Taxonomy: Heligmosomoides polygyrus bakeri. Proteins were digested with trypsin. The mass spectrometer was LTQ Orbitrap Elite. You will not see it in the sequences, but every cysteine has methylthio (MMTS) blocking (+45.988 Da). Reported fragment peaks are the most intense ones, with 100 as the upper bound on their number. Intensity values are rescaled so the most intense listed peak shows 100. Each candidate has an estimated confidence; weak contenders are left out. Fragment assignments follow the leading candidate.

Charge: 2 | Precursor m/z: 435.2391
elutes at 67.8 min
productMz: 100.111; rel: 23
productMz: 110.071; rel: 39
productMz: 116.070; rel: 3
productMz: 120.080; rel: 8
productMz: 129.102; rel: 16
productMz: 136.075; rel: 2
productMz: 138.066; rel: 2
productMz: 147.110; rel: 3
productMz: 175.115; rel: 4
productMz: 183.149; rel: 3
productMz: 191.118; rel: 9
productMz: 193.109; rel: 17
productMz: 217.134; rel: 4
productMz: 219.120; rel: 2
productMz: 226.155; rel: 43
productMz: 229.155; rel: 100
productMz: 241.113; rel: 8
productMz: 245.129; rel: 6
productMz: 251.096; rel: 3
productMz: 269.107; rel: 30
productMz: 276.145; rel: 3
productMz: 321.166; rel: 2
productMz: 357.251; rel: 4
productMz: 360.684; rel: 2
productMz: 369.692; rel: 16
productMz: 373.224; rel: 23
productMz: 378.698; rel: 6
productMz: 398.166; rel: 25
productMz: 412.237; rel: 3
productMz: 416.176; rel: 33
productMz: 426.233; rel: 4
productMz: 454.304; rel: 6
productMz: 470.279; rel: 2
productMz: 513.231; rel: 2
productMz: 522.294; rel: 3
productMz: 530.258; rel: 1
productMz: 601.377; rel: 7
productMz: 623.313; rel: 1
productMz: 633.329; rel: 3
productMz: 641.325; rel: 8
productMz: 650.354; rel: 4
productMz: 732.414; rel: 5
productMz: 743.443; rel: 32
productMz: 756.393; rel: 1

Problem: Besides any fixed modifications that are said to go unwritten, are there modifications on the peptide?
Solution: No.

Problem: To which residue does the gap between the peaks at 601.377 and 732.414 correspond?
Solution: Difference 131.037, in line with methionine (M) (residue mass 131.040).

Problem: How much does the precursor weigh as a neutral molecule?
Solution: The m/z less the proton mass (1.00728), all multiplied by 2, is 868.464 Da.

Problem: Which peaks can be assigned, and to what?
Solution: 229.155 = y2, 357.251 = y3, 454.304 = y4, 601.377 = y5, 732.414 = y6, 269.107 = b2, 416.176 = b3, 513.231 = b4, 641.325 = b5, 321.166 = b5++, 369.692 = b6++, 251.096 = b2-H2O, 398.166 = b3-H2O, 623.313 = b5-H2O, 360.684 = b6-H2O++, 241.113 = a2, 426.233 = precursor-H2O++, 217.134 = int. FP-CO, 226.155 = int. PK, 245.129 = int. FP, 373.224 = int. FPK, 470.279 = int. FPKP, 110.071 = Imm-H, 120.080 = Imm-F

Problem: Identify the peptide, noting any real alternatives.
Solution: HMFPKPL [99%]

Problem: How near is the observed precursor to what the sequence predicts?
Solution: Since the calculated m/z is 435.2387, the error works out to +0.8 ppm.

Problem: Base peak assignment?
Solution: The signal at m/z 229.155 is annotated y2: the last 2 residues (PL), charge 1+.

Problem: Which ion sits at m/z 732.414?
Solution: The peak at m/z 732.414 comes from y6, that is, the last 6 residues (MFPKPL), charge 1+.

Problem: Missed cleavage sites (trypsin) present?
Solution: Count: 0.